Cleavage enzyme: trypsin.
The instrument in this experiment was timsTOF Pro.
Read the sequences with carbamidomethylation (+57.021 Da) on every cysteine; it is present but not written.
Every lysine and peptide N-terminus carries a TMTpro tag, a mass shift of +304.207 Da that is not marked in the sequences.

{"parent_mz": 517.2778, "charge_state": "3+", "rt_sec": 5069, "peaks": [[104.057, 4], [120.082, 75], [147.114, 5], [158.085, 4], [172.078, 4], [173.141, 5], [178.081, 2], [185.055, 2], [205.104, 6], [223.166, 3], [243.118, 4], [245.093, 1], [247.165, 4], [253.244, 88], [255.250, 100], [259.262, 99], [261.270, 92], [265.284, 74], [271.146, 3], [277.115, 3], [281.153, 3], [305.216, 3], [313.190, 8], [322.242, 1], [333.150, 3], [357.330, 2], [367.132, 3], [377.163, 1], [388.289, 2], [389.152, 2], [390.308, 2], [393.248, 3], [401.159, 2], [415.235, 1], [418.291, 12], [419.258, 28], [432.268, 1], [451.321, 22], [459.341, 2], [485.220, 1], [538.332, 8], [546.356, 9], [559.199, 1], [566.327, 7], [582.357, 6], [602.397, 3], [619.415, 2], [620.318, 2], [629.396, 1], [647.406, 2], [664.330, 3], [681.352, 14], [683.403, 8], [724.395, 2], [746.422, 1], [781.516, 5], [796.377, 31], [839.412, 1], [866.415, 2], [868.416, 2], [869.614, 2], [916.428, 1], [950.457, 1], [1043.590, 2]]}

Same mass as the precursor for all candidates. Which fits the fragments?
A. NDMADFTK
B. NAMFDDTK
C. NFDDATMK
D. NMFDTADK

Choice C, NFDDATMK. Matching b and y ions: 2 for A, 2 for B, 7 for C and 2 for D.

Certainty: secure, 99%
Fragment annotation: y1 (451.321), y2 (582.357), y3 (683.403), b1 (419.258), b2 (566.327), b3 (681.352), b4 (796.377), b3-NH3 (664.330), b6-H2O (950.457), a2 (538.332), F immonium (120.082), intact tag (305.216)